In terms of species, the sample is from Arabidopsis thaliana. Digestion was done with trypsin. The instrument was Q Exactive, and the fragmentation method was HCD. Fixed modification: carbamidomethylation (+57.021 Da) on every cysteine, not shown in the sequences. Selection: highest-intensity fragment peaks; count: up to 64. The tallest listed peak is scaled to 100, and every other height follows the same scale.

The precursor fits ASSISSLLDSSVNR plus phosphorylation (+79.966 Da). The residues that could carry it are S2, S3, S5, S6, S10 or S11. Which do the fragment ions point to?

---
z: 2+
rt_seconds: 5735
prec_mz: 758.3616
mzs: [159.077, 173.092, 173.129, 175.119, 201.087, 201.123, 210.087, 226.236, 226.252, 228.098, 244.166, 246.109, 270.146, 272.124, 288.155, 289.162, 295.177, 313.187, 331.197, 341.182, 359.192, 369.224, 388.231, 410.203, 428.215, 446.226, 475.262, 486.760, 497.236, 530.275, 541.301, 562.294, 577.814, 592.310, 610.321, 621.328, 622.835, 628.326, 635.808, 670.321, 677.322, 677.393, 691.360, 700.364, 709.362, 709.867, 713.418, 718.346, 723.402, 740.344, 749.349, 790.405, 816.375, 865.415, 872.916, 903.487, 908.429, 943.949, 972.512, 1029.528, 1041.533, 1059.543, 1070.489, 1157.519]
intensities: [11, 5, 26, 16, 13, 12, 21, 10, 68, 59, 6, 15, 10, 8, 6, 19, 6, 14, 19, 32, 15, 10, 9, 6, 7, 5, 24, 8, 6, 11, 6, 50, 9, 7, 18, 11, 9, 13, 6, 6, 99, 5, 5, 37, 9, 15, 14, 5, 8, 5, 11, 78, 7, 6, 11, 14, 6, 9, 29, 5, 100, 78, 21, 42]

Judged by b5 at 446.226 and y9 at 1070.489, the fit is to S6 and not to S5. What is seen for b4 at 359.192, y9 at 1070.489 and y10 at 1157.519 fits S6 and does not fit S3. The site that agrees with b4 at 359.192, y9 at 1070.489 and y10 at 1157.519 is S6 and not S2. Modification site S6, peptide ASSISS(ph)LLDSSVNR.

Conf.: high
Peak annotations: 175.119 is y1, 289.162 is y2, 388.231 is y3, 475.262 is y4, 562.294 is y5, 677.322 is y6, 790.405 is y7, 903.487 is y8, 1070.489 is y9, 1157.519 is y10, 635.808 is y11^2+, 159.077 is b2, 246.109 is b3, 359.192 is b4, 446.226 is b5, 972.512 is y9-H3PO4, 486.760 is y9-H3PO4^2+, 1059.543 is y10-H3PO4, 530.275 is y10-H3PO4^2+, 670.321 is y12-H2O^2+, 228.098 is b3-H2O, 341.182 is b4-H2O, 428.215 is b5-H2O, 628.326 is b7-H3PO4, 331.197 is a4, 709.362 is p-H3PO4^2+, 749.349 is p-H2O^2+, 173.129 is int(SI-CO), 201.123 is int(SI), 270.146 is int(SSI-H2O), 288.155 is int(SSI), 709.867 is p-H3PO4^2+ iso1